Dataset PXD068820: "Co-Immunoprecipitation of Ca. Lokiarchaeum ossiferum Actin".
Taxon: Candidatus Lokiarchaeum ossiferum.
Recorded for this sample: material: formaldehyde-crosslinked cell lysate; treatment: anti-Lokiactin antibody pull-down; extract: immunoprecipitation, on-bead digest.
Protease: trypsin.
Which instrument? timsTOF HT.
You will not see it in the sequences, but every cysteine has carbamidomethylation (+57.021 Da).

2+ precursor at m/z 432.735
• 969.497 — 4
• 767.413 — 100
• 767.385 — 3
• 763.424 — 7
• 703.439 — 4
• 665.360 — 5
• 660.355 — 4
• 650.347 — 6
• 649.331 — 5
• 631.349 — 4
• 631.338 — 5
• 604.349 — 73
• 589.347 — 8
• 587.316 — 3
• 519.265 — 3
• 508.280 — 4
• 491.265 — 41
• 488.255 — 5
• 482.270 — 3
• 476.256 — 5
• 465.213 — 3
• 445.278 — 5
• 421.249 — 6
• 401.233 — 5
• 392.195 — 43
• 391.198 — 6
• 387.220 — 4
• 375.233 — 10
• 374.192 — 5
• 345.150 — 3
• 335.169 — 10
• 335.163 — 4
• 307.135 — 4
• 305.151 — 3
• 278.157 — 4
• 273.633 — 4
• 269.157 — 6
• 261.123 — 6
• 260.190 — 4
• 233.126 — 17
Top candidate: PYLVGGMK
Confidence in the match: high, 99%
Modifications: none | Calculated mass: 863.4575 Da | Intensity explained: 67% | Cleavages seen: 6 of 7 | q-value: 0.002 | Protein match: GTPase (NEF87_004676, A0ABY6I0P9) | Residues: 358-365 | Order taken from the database: M7-K8
Fragment annotation: 278.157 = y2, 335.169 = y3, 392.195 = y4, 491.265 = y5, 604.349 = y6, 767.413 = y7, 261.123 = b2, 587.316 = b6, 233.126 = a2